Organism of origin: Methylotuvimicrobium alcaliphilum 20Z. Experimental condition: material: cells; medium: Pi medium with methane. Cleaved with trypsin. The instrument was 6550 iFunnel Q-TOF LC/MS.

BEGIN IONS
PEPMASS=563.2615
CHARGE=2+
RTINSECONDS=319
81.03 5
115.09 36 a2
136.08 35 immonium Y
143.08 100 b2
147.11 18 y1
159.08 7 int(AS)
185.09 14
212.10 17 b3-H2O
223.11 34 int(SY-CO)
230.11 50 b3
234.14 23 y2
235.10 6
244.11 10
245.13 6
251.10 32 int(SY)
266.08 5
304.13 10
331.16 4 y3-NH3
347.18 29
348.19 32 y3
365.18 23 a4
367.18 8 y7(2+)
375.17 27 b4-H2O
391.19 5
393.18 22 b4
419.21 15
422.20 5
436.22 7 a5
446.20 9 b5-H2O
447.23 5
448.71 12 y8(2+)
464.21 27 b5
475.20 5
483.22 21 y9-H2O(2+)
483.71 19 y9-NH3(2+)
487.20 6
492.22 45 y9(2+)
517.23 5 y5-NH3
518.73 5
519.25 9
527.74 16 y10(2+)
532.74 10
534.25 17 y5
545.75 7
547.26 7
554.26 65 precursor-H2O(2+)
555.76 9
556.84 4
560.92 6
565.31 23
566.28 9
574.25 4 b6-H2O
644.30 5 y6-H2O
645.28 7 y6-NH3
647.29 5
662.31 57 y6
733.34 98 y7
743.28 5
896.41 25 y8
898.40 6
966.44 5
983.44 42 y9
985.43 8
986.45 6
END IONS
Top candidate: AASYAQDANSK [0.99]
Modified residues: none; Precursor error: -1.2 ppm; Explained intensity: 79%; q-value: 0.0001; From protein: Lipoprotein (MEALZ_1223, G4SVE1); Residues: 71-81; Species: Methylotuvimicrobium alcaliphilum; Precursor neutral mass: 1124.508 Da